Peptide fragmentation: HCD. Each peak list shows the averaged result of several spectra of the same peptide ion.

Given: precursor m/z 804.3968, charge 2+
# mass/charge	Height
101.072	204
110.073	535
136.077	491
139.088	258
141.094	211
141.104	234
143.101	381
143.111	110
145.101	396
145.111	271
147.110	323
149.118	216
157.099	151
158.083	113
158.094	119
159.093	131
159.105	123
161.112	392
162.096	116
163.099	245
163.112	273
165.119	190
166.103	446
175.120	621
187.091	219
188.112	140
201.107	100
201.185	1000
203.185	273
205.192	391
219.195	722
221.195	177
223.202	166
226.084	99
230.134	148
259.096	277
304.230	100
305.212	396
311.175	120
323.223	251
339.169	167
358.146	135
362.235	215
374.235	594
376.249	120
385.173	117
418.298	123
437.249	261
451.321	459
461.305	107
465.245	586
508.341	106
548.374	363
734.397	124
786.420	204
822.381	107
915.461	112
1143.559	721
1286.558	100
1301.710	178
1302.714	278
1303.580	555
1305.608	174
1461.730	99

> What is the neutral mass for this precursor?
Take the m/z, subtract 1.00728, multiply what remains by 2, and you get 1606.779 Da.

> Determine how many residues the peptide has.
10 residues.

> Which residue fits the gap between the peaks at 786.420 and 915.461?
Delta = 129.041; match: glutamate (E) (residue mass 129.043).

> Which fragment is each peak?
immonium Y 136.077 | y1-NH3 158.094 | y1 175.120 | intact tag 305.212 | a1 437.249 | b1 465.245 | y6 786.420 | b4 822.381 | y7 915.461 | y9 1143.559

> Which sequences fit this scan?
(itraq8)-C(cam)PMELSTYFR
Confidence: very strong, 99%

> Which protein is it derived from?
Iron-sulfur cluster assembly protein SufB (sufB, P77522), residues 217 to 226.

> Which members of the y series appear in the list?
y1, y6, y7 and y9.